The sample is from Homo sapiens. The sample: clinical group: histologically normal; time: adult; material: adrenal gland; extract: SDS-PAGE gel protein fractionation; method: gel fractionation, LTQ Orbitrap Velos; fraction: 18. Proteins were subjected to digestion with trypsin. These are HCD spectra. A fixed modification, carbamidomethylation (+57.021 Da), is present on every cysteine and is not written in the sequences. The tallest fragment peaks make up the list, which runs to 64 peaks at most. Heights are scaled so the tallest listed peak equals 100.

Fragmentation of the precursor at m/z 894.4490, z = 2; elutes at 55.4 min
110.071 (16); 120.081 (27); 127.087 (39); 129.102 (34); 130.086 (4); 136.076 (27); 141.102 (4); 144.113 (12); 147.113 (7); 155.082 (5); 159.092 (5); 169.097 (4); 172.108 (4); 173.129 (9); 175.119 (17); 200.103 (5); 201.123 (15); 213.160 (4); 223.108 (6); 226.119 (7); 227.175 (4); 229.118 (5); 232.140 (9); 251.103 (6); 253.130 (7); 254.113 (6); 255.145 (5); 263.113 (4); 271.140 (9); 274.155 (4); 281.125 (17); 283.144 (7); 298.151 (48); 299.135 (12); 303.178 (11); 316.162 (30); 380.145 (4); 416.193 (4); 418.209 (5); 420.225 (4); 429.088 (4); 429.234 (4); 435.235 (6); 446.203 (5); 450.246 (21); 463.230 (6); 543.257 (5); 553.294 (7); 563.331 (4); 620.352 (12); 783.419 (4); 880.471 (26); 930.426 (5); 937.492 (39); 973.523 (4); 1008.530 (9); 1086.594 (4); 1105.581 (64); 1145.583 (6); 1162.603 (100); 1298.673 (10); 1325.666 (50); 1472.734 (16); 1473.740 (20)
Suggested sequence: (carb)-GSKFYGPAGPYGIFAGR
Confidence: secure
PTMs: carbamylation on the N-terminus
Calculated monoisotopic mass: 1786.8791 Da
Error: +2.4 ppm
Backbone bonds with an ion: 14 of 16
From protein: Membrane-associated progesterone receptor component 2 (PGRMC2, O15173)
Protein positions: 133-149
Taxon: Homo sapiens
Precursor neutral mass: 1786.883 Da
Peak labels:
110.071 (16) [?]; 120.081 (27) [immonium F]; 127.087 (39) [internal GP-CO]; 129.102 (34) [?]; 130.086 (4) [?]; 136.076 (27) [immonium Y]; 141.102 (4) [internal PA-CO]; 144.113 (12) [?]; 147.113 (7) [?]; 155.082 (5) [internal GP]; 159.092 (5) [?]; 169.097 (4) [internal PA]; 172.108 (4) [?]; 173.129 (9) [?]; 175.119 (17) [y1]; 200.103 (5) [?]; 201.123 (15) [?]; 213.160 (4) [?]; 223.108 (6) [?]; 226.119 (7) [internal GPA]; 227.175 (4) [?]; 229.118 (5) [?]; 232.140 (9) [y2]; 251.103 (6) [?]; 253.130 (7) [?]; 254.113 (6) [?]; 255.145 (5) [?]; 263.113 (4) [?]; 271.140 (9) [?]; 274.155 (4) [?]; 281.125 (17) [?]; 283.144 (7) [?]; 298.151 (48) [b3-H2O]; 299.135 (12) [b3-NH3]; 303.178 (11) [y3]; 316.162 (30) [b3]; 380.145 (4) [?]; 416.193 (4) [?]; 418.209 (5) [?]; 420.225 (4) [?]; 429.088 (4) [?]; 429.234 (4) [?]; 435.235 (6) [a4]; 446.203 (5) [b4-NH3]; 450.246 (21) [y4]; 463.230 (6) [b4]; 543.257 (5) [internal PAGPYG]; 553.294 (7) [y11²⁺]; 563.331 (4) [y5]; 620.352 (12) [y6]; 783.419 (4) [y7]; 880.471 (26) [y8]; 930.426 (5) [?]; 937.492 (39) [y9]; 973.523 (4) [?]; 1008.530 (9) [y10]; 1086.594 (4) [?]; 1105.581 (64) [y11]; 1145.583 (6) [y12-NH3]; 1162.603 (100) [y12]; 1298.673 (10) [?]; 1325.666 (50) [y13]; 1472.734 (16) [y14]; 1473.740 (20) [y14+i]